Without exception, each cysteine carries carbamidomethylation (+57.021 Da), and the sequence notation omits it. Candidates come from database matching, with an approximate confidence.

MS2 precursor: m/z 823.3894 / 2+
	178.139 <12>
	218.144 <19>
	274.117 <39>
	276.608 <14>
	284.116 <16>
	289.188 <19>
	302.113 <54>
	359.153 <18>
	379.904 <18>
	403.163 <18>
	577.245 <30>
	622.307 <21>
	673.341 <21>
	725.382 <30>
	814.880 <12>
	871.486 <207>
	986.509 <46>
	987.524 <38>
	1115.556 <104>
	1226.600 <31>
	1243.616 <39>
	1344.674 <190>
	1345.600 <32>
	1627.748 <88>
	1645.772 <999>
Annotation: 289.188: y3 +AAK, 871.486: y8, 986.509: y9 +D, 1115.556: y10 +E, 1243.616: y11 +Q, 622.307: y11++, 1344.674: y12 +T, 302.113: b2 +DW, 403.163: b3 +T, 1226.600: y11-NH3, 274.117: a2, 814.880: parent-NH3++, 1645.772: parent, 359.153: int TQE
Proposed peptide: DWTQEDPKEVEAAK (0.90)
Mods: none; Chemical formula: C71H108N18O27; Calculated monoisotopic mass: 1644.7631 Da; Explained intensity: 85%; Bonds covered: 6 of 13; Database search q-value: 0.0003; Precursor neutral mass: 1644.764 Da; Residues whose order the peaks leave open: D1-W2, P7-E11, A12-K14

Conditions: Origin (species): Drosophila melanogaster. The sample: strain: S2 cells; material: nuclear extract; extract: immunoprecipitation eluate. Cleaved with trypsin. Analysis was carried out on Orbitrap Fusion Lumos.